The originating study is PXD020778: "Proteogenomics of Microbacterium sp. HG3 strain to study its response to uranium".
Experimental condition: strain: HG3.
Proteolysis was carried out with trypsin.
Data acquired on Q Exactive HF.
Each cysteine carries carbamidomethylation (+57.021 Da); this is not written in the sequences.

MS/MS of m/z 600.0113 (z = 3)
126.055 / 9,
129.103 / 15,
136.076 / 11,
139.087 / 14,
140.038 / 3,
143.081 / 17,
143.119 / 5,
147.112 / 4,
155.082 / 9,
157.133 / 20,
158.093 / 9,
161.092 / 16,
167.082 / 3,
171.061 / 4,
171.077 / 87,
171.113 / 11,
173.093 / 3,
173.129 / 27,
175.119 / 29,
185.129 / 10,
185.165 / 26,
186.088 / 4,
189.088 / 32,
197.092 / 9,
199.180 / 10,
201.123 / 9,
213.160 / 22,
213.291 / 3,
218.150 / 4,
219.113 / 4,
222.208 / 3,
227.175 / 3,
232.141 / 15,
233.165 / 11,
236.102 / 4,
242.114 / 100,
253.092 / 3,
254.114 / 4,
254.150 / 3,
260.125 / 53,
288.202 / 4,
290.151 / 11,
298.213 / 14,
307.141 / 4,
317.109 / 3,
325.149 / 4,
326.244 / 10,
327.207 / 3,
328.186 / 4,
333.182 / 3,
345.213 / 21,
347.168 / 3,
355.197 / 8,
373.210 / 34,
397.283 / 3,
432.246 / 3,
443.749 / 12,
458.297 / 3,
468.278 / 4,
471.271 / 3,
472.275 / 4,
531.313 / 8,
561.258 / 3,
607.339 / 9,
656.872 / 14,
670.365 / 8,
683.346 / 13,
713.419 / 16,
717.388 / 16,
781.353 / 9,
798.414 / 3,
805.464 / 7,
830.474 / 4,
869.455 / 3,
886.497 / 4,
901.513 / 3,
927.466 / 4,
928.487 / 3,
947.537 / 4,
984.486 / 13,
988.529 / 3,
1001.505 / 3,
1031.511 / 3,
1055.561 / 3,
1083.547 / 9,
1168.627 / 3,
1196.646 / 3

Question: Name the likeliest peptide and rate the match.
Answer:
* STAIIVLVDAQTGRPTR (99%)

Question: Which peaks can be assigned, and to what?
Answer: 155.08 internal TA-H2O, 157.13 internal AI-CO, 158.09 y1-NH3, 161.09 a2, 171.08 b2-H2O, 173.09 internal TA, 175.12 y1, 185.13 internal AI, 185.17 internal IV-CO, 189.09 b2, 199.18 internal II-CO, 213.16 internal IV, 227.18 internal II, 242.11 b3-H2O, 260.13 b3, 298.21 internal AII, 326.24 internal IIV, 328.19 internal LVD, 345.21 a4, 355.20 b4-H2O, 373.21 b4, 397.28 internal AIIV, 443.75 y8(2+), 468.28 b5-H2O, 607.34 y11(2+), 656.87 y12(2+), 670.37 y6-NH3, 713.42 b14(2+), 798.41 y7-NH3, 805.46 y15(2+), 869.46 y8-NH3, 886.50 y8, 984.49 y9-NH3, 1001.51 y9, 1083.55 y10-NH3, 1196.65 y11-NH3

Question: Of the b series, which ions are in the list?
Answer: b2, b3, b4 and b14.

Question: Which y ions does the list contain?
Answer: y1, y8, y9, y11, y12 and y15.

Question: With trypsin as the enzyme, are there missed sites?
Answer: No site was missed.

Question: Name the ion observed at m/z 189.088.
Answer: m/z 189.088 is identified as b2, representing the first 2 residues (ST), charge 1+.